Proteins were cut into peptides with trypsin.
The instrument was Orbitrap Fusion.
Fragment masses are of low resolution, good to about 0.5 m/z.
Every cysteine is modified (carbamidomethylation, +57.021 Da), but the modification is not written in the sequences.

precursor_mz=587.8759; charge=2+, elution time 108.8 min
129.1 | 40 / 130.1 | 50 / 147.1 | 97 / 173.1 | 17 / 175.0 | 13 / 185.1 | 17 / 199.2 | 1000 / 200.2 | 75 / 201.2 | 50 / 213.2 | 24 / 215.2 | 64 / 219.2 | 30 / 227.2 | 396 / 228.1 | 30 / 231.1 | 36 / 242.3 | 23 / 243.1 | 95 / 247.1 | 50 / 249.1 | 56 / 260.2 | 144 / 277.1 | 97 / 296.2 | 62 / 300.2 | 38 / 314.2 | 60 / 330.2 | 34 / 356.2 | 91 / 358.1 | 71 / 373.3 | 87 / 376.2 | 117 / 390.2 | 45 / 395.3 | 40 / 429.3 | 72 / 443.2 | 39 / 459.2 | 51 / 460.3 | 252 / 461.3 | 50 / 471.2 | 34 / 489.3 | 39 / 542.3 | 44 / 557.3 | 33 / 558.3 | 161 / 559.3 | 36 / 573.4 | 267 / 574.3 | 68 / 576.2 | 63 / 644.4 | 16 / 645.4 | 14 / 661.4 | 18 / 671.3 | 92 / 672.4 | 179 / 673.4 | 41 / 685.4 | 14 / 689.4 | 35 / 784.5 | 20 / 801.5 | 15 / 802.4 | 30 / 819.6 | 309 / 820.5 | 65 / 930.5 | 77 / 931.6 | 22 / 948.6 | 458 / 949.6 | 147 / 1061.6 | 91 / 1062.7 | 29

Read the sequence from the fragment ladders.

A neutral mass of 1173.737 Da follows from the precursor at m/z 587.8759 with charge 2+.

The y series is read from the C-terminus and starts from water plus a proton (19.018):
y1 147.1: +128.1 = K/Q
y2 260.2: +113.1 = L/I
y3 373.3: +113.1 = L/I
y4 460.3: +87.0 = S
y5 573.4: +113.1 = L/I
y6 672.4: +99.0 = V
y7 819.6: +147.2 = F
y8 948.6: +129.0 = E
y9 1061.6: +113.0 = L/I
Intact peptide (MH+) less the final y ion: 113.1 = L/I

b ions: N-terminus first, starting mass one proton (1.007):
b2 227.2: +226.2 = a gap (could be E + P, or L/I + L/I, in either order)
b3 356.2: +129.0 = E
b? 802.4: +446.2 = residues not identified by this step
Difference between MH+ less water and the last b ion: 354.3 = residues not identified by this step

Assigned peptide LLEFVLSLLK, theoretical mass 1173.737 Da. The masses do not tell L from I or K from Q, so that choice is not read from the ladders.

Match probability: 99%
Fragment annotation:
129.1 y1-H2O
130.1 y1-NH3
147.1 y1
199.2 a2
227.2 b2
243.1 y2-NH3
260.2 y2
356.2 b3
373.3 y3
443.2 y4-NH3
460.3 y4
461.3 y4 M+1
573.4 y5
672.4 y6
673.4 y6 M+1
784.5 b7-H2O
801.5 y7-H2O
802.4 b7
819.6 y7
820.5 y7 M+1
930.5 y8-H2O
948.6 y8
949.6 y8 M+1
1061.6 y9
1062.7 y9 M+1